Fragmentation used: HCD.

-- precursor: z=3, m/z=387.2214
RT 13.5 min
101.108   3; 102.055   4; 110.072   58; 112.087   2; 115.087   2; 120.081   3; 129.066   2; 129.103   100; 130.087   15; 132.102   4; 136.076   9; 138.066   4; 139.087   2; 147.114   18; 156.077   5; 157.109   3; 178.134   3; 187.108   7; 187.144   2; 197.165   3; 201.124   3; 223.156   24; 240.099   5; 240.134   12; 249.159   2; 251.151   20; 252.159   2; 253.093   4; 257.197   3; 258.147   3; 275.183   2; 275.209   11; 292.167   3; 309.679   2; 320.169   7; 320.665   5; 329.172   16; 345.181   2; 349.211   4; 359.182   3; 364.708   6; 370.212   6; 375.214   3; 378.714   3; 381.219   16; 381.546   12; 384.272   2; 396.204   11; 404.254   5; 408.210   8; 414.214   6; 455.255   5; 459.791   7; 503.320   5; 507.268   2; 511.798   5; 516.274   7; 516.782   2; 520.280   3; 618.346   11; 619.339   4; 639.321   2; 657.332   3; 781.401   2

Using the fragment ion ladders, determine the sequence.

Precursor m/z = 387.2214, charge = 3+, neutral mass = 1158.642 Da.

Series: y; read from: C-terminus; start: water plus a proton (19.018):
y1 147.114: +128.096 = K
y2 275.209: +128.095 = K
y3 404.254: +129.045 = E
y4 503.320: +99.066 = V
y5 618.346: +115.026 = D
Going from the last y ion to the whole peptide (MH+): 541.30 = an unresolved gap

b ions read from the N-terminal end; the starting point is a proton (1.007):
b2 251.151: +250.144 = a gap that could be H + L/I
b3 414.214: +163.063 = Y
b5 657.332: +243.118 = a gap that could be D + K, or G + W, or R + S

Between the cleavages of b 414.214 and y 618.346, by the precursor mass: 128.10 = K

These singly charged ions give only part of the sequence: [250.144]YKDVEKK.

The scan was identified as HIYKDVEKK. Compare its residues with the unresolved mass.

250.144: HI, 250.143 by calculation
Its calculated mass is 1158.640 Da, and the precursor gives 1158.642.

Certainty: 0.99
What each peak is: 129.103 is y1-18, 110.072 is imm H, 223.156 is a2, 251.151 is b2, 147.114 is y1, 381.219 is p-18^3, 329.172 is b5^2, 130.087 is y1-17, 381.546 is p-17^3, 240.134 is internal EK-18, 396.204 is b3-18, 618.346 is y5, 275.209 is y2, 136.076 is imm Y, 320.169 is b5-18^2, 414.214 is b3, 404.254 is y3, 503.320 is y4, 320.665 is b5-17^2, 455.255 is y7^2, 511.798 is y8^2, 102.055 is imm E, 520.280 is internal IYKD, 257.197 is y2-18, 657.332 is b5, 258.147 is internal EK, 292.167 is internal YK, 101.108 is imm K, 507.268 is b8^2, 639.321 is b5-18, 252.159 is y4^2, 309.679 is y5^2